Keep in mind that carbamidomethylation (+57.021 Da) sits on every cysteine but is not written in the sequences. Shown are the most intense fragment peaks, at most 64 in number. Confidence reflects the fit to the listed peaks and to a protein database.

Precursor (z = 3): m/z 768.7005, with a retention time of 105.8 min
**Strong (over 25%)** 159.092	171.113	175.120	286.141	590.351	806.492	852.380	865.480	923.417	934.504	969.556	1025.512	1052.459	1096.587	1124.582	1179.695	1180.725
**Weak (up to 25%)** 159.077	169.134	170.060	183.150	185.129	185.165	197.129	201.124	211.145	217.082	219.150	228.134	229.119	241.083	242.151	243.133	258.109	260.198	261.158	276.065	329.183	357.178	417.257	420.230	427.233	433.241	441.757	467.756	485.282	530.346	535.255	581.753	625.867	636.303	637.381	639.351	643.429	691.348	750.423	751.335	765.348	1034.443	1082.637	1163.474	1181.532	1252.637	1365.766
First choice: unknown

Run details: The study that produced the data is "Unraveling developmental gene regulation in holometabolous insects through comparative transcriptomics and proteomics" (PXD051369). Species of origin: Bombyx mori. The sample: material: whole animal; time: pupa, day 3 post-pupation; stage: pupa. enzyme=trypsin. Measured on Orbitrap Exploris 480 (HCD).